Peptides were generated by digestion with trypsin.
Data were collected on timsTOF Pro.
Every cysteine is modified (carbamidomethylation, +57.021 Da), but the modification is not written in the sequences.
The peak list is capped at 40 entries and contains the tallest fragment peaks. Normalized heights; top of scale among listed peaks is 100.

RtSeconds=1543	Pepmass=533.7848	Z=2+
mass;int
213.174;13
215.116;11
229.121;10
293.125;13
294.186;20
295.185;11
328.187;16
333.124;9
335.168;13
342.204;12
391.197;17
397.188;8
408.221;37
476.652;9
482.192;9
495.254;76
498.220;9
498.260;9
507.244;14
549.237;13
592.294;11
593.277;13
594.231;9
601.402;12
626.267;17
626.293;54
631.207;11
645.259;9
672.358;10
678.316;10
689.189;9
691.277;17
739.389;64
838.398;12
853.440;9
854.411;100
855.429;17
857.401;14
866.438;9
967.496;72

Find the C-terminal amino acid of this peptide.
K, that is, lysine.

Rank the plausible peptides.
VLDLMSNFK (confidence 0.99)

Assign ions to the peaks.
294.19 = y(2); 328.19 = b(3); 333.12 = int MSN; 342.20 = int LDL; 391.20 = y(3)-NH3; 408.22 = y(3); 495.25 = y(4); 626.29 = y(5); 739.39 = y(6); 854.41 = y(7); 967.50 = y(8)

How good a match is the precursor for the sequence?
Since the calculated m/z is 533.7837, the error works out to +2.0 ppm.

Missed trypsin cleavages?
The peptide contains none.

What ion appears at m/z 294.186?
The ion observed at m/z 294.186 is y(2). It represents the last 2 residues (FK), charge 1+.